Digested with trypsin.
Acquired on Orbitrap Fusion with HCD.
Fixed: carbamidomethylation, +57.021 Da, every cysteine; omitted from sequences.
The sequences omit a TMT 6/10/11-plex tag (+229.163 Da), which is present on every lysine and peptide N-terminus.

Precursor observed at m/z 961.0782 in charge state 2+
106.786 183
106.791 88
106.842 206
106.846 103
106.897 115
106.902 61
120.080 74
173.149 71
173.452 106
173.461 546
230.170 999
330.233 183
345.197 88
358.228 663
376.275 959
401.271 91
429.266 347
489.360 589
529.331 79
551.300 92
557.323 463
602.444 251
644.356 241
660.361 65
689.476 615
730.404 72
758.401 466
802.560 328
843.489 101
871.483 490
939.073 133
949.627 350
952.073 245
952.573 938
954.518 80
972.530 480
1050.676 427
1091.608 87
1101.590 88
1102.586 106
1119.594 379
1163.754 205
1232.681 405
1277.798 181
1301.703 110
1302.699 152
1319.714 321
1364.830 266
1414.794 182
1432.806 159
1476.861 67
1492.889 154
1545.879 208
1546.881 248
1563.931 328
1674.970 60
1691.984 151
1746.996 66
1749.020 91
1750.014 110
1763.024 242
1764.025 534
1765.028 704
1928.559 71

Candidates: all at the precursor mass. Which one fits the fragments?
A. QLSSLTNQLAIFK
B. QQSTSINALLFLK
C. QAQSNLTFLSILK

Answer: C
b and y ions with a match: 5 for A, 6 for B and 24 for C.

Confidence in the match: near certain, 99%
Fragment assignments:
cleaved tag	230.170
y_1	376.275
precursor-NH3++	952.573
b_1	358.228
y_4	689.476
y_2	489.360
b_6	871.483
b_7	972.530
b_5	758.401
b_3	557.323
y_7	1050.676
b_9	1232.681
b_8	1119.594
y_6	949.627
b_2	429.266
y_5	802.560
y_12	1563.931
b_10	1319.714
y_10	1364.830
y_3	602.444
b_12 13C	1546.881
precursor-H2O++	952.073
b_4	644.356
b_12	1545.879
y_8	1163.754
a_1	330.233
b_11-H2O	1414.794
y_9	1277.798
b_11	1432.806
y_11	1492.889
b_10-NH3	1302.699
b_10-H2O	1301.703
b_8-H2O 13C	1102.586
a_6	843.489
a_2	401.271
b_8-H2O	1101.590
a_8	1091.608
b_7-H2O	954.518
a_3	529.331
Imm-F	120.080
a_5	730.404